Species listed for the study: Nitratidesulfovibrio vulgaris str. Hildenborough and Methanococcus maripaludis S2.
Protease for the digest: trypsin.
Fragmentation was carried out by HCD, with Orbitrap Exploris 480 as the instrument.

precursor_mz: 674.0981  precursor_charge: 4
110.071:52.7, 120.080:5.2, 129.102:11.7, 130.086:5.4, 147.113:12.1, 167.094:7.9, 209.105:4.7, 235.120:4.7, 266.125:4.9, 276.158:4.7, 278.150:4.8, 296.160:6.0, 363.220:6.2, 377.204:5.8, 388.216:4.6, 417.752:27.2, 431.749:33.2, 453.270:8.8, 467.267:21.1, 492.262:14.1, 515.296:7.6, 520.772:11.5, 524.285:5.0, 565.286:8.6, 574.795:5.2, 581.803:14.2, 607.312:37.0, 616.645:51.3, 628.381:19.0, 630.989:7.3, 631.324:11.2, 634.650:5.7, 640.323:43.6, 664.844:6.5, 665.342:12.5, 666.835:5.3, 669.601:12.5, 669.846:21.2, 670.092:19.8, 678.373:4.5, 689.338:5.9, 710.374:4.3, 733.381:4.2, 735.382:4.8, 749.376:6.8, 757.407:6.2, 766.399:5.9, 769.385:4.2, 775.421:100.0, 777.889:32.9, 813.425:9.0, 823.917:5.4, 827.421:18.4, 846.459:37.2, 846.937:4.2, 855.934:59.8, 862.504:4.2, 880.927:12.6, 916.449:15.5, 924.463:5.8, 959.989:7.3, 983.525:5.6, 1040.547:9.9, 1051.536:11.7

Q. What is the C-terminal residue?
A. Lysine, K.

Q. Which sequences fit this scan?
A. KRTEIPHANDTSFGVGHAPLSTTEK
Match confidence: confident, 99%

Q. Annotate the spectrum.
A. immonium H = 110.071, immonium F = 120.080, y1-18 = 129.102, y1-17 = 130.086, y1 = 147.113, internal-HA = 209.105, internal-PH = 235.120, internal-GHA = 266.125, y2 = 276.158, b6(2+) = 363.220, y3 = 377.204, y7(2+) = 388.216, b7(2+) = 431.749, b8(2+) = 467.267, y9(2+) = 492.262, b4 = 515.296, y10(2+) = 520.772, b9(2+) = 524.285, y5 = 565.286, b10(2+) = 581.803, b17(3+) = 616.645, b5 = 628.381, b18(3+) = 640.323, b12-18(2+) = 666.835, parent-18(4+) = 669.601, parent-17(4+) = 669.846, parent-17(4+)+i = 670.092, y6 = 678.373, y20(3+) = 689.338, b20(3+) = 710.374, b13(2+) = 749.376, y7-18 = 757.407, y15(2+) = 766.399, b14-17(2+) = 769.385, y7 = 775.421, b14(2+) = 777.889, y16(2+) = 823.917, b15(2+) = 827.421, y8 = 846.459, b16-18(2+) = 846.937, b16(2+) = 855.934, b7 = 862.504, y17(2+) = 880.927, y18(2+) = 916.449, b17(2+) = 924.463, b18(2+) = 959.989, y9 = 983.525, y10 = 1040.547

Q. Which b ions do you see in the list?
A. b4, b5, b6, b7, b8, b9, b10, b13, b14, b15, b16, b17, b18 and b20.

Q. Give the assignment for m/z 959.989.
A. Peak m/z 959.989 -> b18(2+): the first 18 residues (KRTEIPHANDTSFGVGHA), charge 2+.

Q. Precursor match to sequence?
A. Calculation gives m/z 674.0965, hence an error of +2.4 ppm.

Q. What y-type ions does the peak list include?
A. y1, y2, y3, y5, y6, y7, y8, y9, y10, y15, y16, y17, y18 and y20.